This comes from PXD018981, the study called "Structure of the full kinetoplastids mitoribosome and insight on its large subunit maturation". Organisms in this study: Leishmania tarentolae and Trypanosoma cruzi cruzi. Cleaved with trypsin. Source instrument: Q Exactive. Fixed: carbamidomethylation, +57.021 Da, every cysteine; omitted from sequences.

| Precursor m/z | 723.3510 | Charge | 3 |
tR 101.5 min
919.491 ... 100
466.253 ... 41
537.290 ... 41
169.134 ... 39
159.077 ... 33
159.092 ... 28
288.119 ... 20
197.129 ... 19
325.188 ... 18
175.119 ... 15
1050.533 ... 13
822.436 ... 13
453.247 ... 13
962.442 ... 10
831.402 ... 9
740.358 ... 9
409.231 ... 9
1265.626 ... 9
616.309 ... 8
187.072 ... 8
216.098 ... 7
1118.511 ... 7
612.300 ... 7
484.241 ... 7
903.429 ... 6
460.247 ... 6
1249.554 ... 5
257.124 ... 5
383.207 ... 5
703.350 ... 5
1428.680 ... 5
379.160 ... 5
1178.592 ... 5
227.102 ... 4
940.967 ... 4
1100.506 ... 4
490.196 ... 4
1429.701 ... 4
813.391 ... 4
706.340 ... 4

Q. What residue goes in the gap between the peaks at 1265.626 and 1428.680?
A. Between the peaks lies a gap of 163.054, matching tyrosine (Y), for which the residue mass is 163.063.

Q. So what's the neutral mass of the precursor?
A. It comes to 2167.031 Da, via (m/z − 1.00728) × 3.

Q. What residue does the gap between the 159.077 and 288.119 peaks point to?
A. The match is glutamate (E): gap 129.042, residue mass 129.043.

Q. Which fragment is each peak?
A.
175.119	y1+ +R
409.231	y3+ +PH
466.253	y4+ +G
537.290	y5+ +A
822.436	y7+ +VW
919.491	y8+ +P
460.247	y8++
1050.533	y9+ +M
1178.592	y10+ +Q
1265.626	y11+ +S
1428.680	y12+ +Y
940.967	y16++
159.077	b2+ +TG
288.119	b3+ +E
484.241	b5+ +PV
612.300	b6+ +Q
740.358	b7+ +Q
903.429	b8+ +Y
1118.511	b10+ +SQ
1249.554	b11+ +M
706.340	y6-NH3+
1100.506	b10-H2O+
169.134	PV-CO internal
187.072	GE internal
197.129	PV internal
216.098	SQ internal
227.102	EP internal
257.124	QQ internal
325.188	PVQ internal
379.160	QYS internal
383.207	PVW internal
453.247	PVQQ internal
616.309	PVQQY internal
159.092	W immonium

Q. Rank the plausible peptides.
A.
  TGEPVQQYSQMPVWAGPHR, almost certain

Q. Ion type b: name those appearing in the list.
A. b2, b3, b5, b6, b7, b8, b10 and b11.